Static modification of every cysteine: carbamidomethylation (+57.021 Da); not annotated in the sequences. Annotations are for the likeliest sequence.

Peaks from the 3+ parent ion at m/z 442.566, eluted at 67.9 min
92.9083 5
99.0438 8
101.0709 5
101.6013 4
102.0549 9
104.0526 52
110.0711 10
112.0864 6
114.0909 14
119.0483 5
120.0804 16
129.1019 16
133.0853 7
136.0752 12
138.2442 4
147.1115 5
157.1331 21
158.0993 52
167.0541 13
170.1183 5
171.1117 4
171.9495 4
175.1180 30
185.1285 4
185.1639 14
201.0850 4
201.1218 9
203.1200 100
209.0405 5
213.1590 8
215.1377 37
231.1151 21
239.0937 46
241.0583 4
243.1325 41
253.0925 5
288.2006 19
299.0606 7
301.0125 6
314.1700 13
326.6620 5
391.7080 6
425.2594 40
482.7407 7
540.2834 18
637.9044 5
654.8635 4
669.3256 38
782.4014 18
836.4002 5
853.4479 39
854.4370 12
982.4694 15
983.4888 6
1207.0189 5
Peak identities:
m/z 102.0549: immonium E
m/z 104.0526: immonium M
m/z 110.0711: immonium H
m/z 112.0864: immonium R-NH3
m/z 157.1331: internal AI-CO
m/z 175.1180: y1
m/z 185.1285: internal AI
m/z 185.1639: internal VL-CO
m/z 201.0850: internal EA
m/z 203.1200: a2
m/z 213.1590: internal VL
m/z 215.1377: internal LE-CO
m/z 231.1151: b2
m/z 243.1325: internal LE
m/z 253.0925: internal DH
m/z 288.2006: y2
m/z 314.1700: internal LEA
m/z 391.7080: y6^2
m/z 425.2594: y3
m/z 482.7407: y8-H2O^2
m/z 540.2834: y4
m/z 669.3256: y5
m/z 782.4014: y6
m/z 853.4479: y7
Possible identities:
1. MVLEAIEDHLR - 0.99
Calculated monoisotopic mass: 1324.6809 Da; Intensity explained: 64%; Bond coverage: 8 of 10; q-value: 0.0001; Protein match: DUF262 domain-containing protein (NITMOv2_3340, A0A0K2GFJ8); Position in protein: 473-483; Species: Nitrospira moscoviensis; Neutral mass: 1324.676 Da

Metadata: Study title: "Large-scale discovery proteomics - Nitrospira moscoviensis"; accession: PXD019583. The sample was taken from Nitrospira moscoviensis. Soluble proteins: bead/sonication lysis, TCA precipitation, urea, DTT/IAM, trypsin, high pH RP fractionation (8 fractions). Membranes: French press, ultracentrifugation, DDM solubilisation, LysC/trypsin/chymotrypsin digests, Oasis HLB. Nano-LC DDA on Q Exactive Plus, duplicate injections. Protease for the digest: trypsin.